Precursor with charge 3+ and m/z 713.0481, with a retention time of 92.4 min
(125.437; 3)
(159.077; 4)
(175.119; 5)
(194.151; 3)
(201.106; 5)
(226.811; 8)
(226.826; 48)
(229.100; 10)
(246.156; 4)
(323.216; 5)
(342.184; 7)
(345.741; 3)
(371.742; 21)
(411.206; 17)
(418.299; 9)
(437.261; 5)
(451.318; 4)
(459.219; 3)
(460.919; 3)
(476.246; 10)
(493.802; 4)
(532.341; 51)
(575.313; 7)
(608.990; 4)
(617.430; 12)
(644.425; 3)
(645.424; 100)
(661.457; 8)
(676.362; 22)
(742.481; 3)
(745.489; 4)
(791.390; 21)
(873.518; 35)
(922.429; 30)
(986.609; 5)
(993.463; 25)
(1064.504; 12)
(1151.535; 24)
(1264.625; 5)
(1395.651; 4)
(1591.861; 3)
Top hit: (tmtpro)-LNIPMLSAAMDTVTEAR
Reliability: confident
Modifications: a TMTpro tag on the N-terminus | Elemental formula: C85[13C]7H158N22[15N]2O29S2 | Intensity explained: 74% | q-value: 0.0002 | Precursor neutral mass: 2136.122 Da | Order taken from the database: T14-E15
Fragment annotation: 159.077 = SA internal; 175.119 = y1; 201.106 = PM-CO internal; 229.100 = PM internal; 246.156 = y2; 342.184 = IPM internal; 418.299 = b1; 459.219 = y4-NH3; 476.246 = y4; 532.341 = b2; 575.313 = y5; 617.430 = a3; 645.424 = b3; 676.362 = y6; 742.481 = b4; 791.390 = y7; 873.518 = b5; 922.429 = y8; 986.609 = b6; 993.463 = y9; 1064.504 = y10; 1151.535 = y11; 1264.625 = y12; 1395.651 = y13

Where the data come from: Digest: trypsin. The mass spectrometer was Orbitrap Fusion Lumos.